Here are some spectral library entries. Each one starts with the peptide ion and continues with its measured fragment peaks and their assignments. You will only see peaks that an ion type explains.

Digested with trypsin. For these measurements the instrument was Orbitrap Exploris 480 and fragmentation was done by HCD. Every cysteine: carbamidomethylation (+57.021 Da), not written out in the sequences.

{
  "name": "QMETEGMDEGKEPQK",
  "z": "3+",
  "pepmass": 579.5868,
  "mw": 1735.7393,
  "productMz": [129.103, 130.087, 147.113, 232.112, 243.080, 258.146, 260.107, 304.098, 371.142, 372.226, 399.211, 408.217, 465.732, 483.258, 559.766, 573.585, 573.919, 601.232, 615.277, 624.286, 629.366, 658.250, 674.269, 674.815, 686.388, 730.329, 739.326, 789.292, 797.417, 815.428, 904.319, 930.458, 1061.495, 1118.515],
  "intensity": [79, 39, 37, 24, 44, 24, 13, 14, 19, 100, 20, 22, 23, 21, 81, 23, 36, 20, 21, 17, 14, 42, 19, 47, 59, 21, 24, 19, 24, 34, 42, 64, 15, 25],
  "assignment": ["y1-H2O", "y1-NH3", "y1", "a2", "b2-NH3", "y2-NH3", "b2", "GMD internal", "b3-H2O", "y3", "y7-H2O++", "y7++", "y8++", "y4-H2O", "y10++", "precursor-H2O+++", "precursor-NH3+++", "b5-H2O", "y11-H2O++", "y11++", "y5", "b6-H2O", "b12-H2O++", "y12++", "y6", "y13-H2O++", "y13++", "b7-H2O", "y7-H2O", "y7", "b8-H2O", "y8", "y9", "y10"]
}
Certainty: high

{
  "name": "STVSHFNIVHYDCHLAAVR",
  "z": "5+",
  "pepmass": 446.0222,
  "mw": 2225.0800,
  "productMz": [120.081, 136.077, 143.083, 161.093, 171.078, 173.130, 175.120, 183.114, 189.088, 197.105, 201.124, 225.100, 237.136, 257.163, 262.120, 274.189, 301.131, 333.708, 345.226, 372.168, 375.206, 413.723, 414.535, 416.161, 416.264, 471.240, 486.209, 512.262, 529.349, 552.770, 572.291, 617.979, 621.300, 646.988, 666.408, 670.833, 784.401, 826.440, 857.933, 858.436, 941.468, 1104.532, 1241.596],
  "intensity": [16, 9, 37, 35, 5, 34, 23, 5, 20, 9, 6, 27, 5, 5, 11, 6, 6, 9, 30, 7, 6, 21, 11, 6, 100, 10, 6, 5, 40, 24, 8, 11, 51, 10, 10, 9, 9, 10, 11, 14, 17, 19, 6],
  "assignment": ["imm(F)", "imm(Y)", "AA internal", "a2", "b2-H2O", "TV-CO internal", "y1", "TV-H2O internal", "b2", "SH-CO internal", "TV internal", "SH internal", "VH internal", "y2-NH3", "FN internal", "y2", "HY internal", "y6++", "y3", "SHF internal", "FNI internal", "y7++", "y10+++", "HYD internal", "y4", "y8++", "SHFN internal", "HFNI internal", "y5", "y9++", "y14+++", "y15+++", "y10++", "y16+++", "y6", "y11++", "y13++", "y7", "y14++", "y14++ M+1", "y8", "y9", "y10"]
}
Certainty: high